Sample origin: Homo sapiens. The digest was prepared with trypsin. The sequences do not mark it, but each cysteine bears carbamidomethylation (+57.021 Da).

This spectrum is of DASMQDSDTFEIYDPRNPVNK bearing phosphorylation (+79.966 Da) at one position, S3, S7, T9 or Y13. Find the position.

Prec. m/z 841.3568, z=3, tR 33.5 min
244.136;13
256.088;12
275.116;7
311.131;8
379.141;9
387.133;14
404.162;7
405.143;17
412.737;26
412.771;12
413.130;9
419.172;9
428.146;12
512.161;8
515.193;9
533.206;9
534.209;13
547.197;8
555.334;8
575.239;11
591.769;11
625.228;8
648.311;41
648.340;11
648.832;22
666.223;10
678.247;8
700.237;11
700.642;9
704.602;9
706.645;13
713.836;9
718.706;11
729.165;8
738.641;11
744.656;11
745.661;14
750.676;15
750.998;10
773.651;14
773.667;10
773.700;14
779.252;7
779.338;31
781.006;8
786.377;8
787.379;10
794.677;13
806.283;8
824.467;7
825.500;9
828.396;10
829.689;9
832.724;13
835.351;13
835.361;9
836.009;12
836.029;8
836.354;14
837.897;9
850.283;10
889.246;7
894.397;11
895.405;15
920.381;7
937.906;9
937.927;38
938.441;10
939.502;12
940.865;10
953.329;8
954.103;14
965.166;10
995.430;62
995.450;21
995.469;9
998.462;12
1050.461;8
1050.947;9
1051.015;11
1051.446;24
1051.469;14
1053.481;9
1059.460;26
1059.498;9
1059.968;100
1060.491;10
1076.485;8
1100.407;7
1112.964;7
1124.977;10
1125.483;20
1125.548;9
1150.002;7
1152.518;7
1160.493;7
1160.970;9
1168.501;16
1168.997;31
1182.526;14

Y13 fits y9^2 at 591.769, y10^2 at 648.311 and y9 at 1182.526; the alternative, T9, fails to. y10^2 at 648.311, y14^2 at 894.397 and y9 at 1182.526 can be explained by Y13 but not by S7. Judged by y10^2 at 648.311, y15^2 at 937.927 and y16^2 at 995.430, the fit is to Y13 and not to S3. The modification is located at Y13, i.e. DASMQDSDTFEIY[Phospho]DPRNPVNK.

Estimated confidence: firm
Ion assignments: b3-H2O at 256.088; b4-H2O at 387.133; b4 at 405.143; y7^2 at 412.737; b5-H2O at 515.193; b5 at 533.206; y9^2 at 591.769; y10^2 at 648.311; y19^3 at 779.338; y12^2 at 786.377; y7 at 824.467; prec-H2O^3 at 835.351; b8 at 850.283; y14^2 at 894.397; y15^2 at 937.927; y8 at 939.502; y16^2 at 995.430; y17-H2O^2 at 1050.461; y17-NH3^2 at 1050.947; y17^2 at 1059.460; y18^2 at 1124.977; y18^2 iso1 at 1125.483; y19^2 at 1168.501; y19^2 iso1 at 1168.997; y9 at 1182.526